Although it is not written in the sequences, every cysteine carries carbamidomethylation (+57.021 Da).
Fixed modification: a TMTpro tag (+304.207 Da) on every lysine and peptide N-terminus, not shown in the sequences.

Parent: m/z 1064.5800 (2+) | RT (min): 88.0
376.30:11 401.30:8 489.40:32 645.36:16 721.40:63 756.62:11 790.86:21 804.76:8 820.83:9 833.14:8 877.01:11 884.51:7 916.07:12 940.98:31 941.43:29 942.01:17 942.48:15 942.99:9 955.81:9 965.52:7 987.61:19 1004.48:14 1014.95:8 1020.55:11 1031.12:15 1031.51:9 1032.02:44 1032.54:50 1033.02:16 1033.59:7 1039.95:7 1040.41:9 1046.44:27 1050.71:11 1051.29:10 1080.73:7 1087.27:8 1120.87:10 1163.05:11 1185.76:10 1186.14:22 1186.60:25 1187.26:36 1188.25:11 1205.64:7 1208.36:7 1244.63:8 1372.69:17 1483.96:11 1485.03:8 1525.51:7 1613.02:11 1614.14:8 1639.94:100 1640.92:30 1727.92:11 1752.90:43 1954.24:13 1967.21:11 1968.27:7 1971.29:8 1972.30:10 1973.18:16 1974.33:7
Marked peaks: 401.30 (y3); 645.36 (y5); 987.61 (y8); 1244.63 (y10); 1372.69 (y11); 1639.94 (y14); 820.83 (y14^2); 1752.90 (y15); 877.01 (y15^2); 376.30 (b1); 489.40 (b2); 756.62 (b5); 884.51 (b6); 1483.96 (b11); 1613.02 (b12); 1727.92 (b13); 1954.24 (b15); 1485.03 (b11 13C); 1614.14 (b12 13C); 1640.92 (y14 13C)
Likeliest peptide: ALPAVQQENLDEDLIR (0.99)
Modifications: only the fixed ones
Precursor mass error: -2.0 ppm
Intensity explained: 36%
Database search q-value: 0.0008
Precursor neutral mass: 2127.145 Da

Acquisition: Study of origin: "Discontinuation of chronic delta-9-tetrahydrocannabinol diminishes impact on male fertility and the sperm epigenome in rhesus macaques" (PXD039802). Species: Macaca mulatta. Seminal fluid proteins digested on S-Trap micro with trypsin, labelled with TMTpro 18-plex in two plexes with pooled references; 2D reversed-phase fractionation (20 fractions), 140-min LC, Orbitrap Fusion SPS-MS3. Experimental condition: run type: fraction series; material: seminal fluid; mixed conditions: pre-THC, moderate THC, heavy THC and post-discontinuation samples plus pooled reference. Digested with trypsin. The instrument used was Orbitrap Fusion. Fragment m/z values are accurate only to about 0.5.